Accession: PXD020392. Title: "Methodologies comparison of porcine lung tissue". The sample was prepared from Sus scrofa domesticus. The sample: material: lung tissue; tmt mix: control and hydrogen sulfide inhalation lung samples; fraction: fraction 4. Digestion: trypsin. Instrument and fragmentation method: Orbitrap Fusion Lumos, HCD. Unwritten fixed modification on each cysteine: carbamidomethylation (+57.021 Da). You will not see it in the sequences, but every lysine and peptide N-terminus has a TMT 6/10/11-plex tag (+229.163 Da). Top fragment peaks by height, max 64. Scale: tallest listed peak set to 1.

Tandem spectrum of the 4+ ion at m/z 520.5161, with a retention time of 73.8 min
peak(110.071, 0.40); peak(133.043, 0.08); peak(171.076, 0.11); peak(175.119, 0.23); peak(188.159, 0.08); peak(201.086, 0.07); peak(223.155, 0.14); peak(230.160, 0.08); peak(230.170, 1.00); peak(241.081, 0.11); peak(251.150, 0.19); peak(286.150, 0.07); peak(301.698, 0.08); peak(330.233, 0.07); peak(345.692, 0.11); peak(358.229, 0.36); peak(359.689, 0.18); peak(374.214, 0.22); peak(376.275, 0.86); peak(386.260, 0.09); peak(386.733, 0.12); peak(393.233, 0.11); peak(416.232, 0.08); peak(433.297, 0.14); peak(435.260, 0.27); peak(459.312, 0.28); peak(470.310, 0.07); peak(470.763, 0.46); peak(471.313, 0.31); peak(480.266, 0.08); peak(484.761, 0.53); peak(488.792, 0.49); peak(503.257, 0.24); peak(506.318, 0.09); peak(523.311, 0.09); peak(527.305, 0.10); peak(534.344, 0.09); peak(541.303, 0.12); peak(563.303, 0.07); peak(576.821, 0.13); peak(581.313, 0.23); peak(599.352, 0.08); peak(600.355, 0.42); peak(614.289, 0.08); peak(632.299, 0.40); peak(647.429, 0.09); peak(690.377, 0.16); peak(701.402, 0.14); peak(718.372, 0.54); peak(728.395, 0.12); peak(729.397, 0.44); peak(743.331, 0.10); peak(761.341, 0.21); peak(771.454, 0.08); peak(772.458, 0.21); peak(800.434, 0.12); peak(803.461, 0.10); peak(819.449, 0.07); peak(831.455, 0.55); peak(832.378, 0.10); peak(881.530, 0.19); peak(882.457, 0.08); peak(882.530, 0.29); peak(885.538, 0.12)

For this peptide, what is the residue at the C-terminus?
Residue: lysine (K).

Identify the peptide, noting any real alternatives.
1. YSTHLHLAEDCM(ox)K [confident, 99%]

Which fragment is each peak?
  110.071 imm. H
  133.043 imm. C(cam)
  230.170 tag ion
  359.689 b4^2+
  376.275 y1
  393.233 b1
  416.232 b5^2+
  459.312 y2-CH4SO
  480.266 b2
  484.761 b6^2+
  523.311 y2
  541.303 b7^2+
  563.303 b3-H2O
  576.821 b8^2+
  581.313 b3
  690.377 a4
  718.372 b4
  803.461 a5
  831.455 b5
Further peaks fit a co-eluting peptide: QLEEAEEEAQR (3+), giving y1 175.119, y3 374.214, b2 471.313, y4 503.257, b3 600.355, y5 632.299, b4 729.397, y6 761.341, b5 800.434, y7 832.378